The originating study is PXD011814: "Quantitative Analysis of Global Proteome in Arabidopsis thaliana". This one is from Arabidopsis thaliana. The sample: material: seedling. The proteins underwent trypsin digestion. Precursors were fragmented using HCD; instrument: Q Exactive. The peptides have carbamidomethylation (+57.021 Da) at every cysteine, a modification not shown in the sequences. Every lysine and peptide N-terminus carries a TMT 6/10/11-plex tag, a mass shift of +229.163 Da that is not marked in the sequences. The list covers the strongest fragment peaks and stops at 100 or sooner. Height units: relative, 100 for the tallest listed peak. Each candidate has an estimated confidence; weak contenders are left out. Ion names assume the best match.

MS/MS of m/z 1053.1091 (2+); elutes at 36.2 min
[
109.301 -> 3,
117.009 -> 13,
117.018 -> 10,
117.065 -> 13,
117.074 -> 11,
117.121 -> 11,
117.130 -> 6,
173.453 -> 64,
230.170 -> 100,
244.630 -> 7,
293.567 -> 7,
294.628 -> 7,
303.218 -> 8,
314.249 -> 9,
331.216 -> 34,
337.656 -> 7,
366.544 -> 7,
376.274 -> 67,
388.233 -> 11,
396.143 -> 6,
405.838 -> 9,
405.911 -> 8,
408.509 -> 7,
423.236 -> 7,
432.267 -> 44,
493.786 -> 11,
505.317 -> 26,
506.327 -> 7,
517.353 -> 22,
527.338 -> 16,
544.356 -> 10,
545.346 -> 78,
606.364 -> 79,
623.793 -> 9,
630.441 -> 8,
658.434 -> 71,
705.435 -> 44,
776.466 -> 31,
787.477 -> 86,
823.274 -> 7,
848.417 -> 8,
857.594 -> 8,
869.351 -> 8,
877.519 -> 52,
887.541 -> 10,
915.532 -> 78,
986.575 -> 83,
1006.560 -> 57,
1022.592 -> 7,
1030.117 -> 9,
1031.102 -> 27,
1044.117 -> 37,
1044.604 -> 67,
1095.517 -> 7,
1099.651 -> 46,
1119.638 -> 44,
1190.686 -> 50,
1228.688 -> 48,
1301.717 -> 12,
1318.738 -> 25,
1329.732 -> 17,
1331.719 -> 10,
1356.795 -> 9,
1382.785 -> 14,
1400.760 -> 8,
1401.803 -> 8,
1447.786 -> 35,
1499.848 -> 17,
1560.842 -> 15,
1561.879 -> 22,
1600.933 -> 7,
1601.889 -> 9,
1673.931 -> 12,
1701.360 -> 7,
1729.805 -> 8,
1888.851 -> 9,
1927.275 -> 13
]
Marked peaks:
m/z 376.274: y1
m/z 505.317: y2
m/z 606.364: y3
m/z 705.435: y4
m/z 776.466: y5
m/z 877.519: y6
m/z 1006.560: y7
m/z 1119.638: y8
m/z 1190.686: y9
m/z 1318.738: y10
m/z 1447.786: y11
m/z 1560.842: y12
m/z 1673.931: y13
m/z 331.216: b1
m/z 432.267: b2
m/z 545.346: b3
m/z 658.434: b4
m/z 787.477: b5
m/z 915.532: b6
m/z 986.575: b7
m/z 1099.651: b8
m/z 1228.688: b9
m/z 1329.732: b10
m/z 1400.760: b11
m/z 1499.848: b12
m/z 1301.717: y10-NH3
m/z 527.338: b3-H2O
m/z 1382.785: b11-H2O
m/z 303.218: a1
m/z 517.353: a3
m/z 630.441: a4
m/z 887.541: a6
m/z 1044.117: parent-H2O(2+)
m/z 1044.604: parent-NH3(2+)
m/z 230.170: whole tag
Best hit: TTLLEQALETAVTEK
Confidence in the match: secure
PTMs: only the fixed ones | Formula: C87[13C]8H163N19[15N]2O31 | Calculated mass: 2104.2033 Da | Stretches of unproven order: none